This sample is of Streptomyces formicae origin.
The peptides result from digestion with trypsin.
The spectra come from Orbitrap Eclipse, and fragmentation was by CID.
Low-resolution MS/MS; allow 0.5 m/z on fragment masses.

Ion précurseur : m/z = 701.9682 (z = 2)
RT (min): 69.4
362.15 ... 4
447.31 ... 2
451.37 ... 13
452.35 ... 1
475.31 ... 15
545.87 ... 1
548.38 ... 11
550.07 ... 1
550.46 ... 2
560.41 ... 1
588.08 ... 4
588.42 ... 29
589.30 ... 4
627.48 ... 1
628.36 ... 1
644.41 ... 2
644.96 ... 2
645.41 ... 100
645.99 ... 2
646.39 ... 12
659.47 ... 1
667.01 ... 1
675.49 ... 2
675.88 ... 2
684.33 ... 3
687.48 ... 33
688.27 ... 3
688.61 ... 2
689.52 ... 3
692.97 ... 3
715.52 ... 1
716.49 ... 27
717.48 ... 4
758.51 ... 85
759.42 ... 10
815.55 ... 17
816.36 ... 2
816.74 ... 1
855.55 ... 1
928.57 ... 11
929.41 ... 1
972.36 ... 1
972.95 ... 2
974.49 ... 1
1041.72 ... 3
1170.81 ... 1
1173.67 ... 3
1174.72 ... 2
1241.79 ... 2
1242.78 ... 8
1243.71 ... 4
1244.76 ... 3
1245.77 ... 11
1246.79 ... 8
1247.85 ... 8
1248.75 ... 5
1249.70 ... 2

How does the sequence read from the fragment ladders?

The neutral mass is 1401.922 Da for the 2+ precursor at m/z 701.9682.

Beginning at water plus a proton (19.018), read the y ions from the C-terminus:
y1 451.37: +432.35 = K(+304.21)
y2 548.38: +97.01 = P
y3 645.41: +97.03 = P
y4 716.49: +71.08 = A
y5 815.55: +99.06 = V
y6 928.57: +113.02 = L/I
y7 1041.72: +113.15 = L/I
Intact peptide (MH+) less the final y ion: 361.21 = G with the terminal +304.21

Beginning at a proton (1.007), read the b ions from the N-terminus:
b1 362.15: +361.14 = G with the terminal +304.21
b2 475.31: +113.16 = L/I
b3 588.42: +113.11 = L/I
b4 687.48: +99.06 = V
b5 758.51: +71.03 = A
b6 855.55: +97.04 = P
Last b ion to whole peptide (MH+, less water): 529.37 = a gap consistent with K(+304.21) + P

Peptide: [TMTpro]-GLIVAPPK[TMTpro] | calculated mass: 1401.920 Da. Caveat: nothing in these steps tells L from I.

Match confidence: very strong, 99%
Peak identities: 362.15 = b1+; 447.31 = a2+; 451.37 = y1+; 452.35 = y1+ 13C; 475.31 = b2+; 548.38 = y2+; 588.42 = b3+; 589.30 = b3+ 13C; 645.41 = y3+; 687.48 = b4+; 692.97 = p-H2O++; 716.49 = y4+; 717.48 = y4+ 13C; 758.51 = b5+; 759.42 = b5+ 13C; 815.55 = y5+; 816.36 = y5+ 13C; 855.55 = b6+; 928.57 = y6+; 929.41 = y6+ 13C; 1041.72 = y7+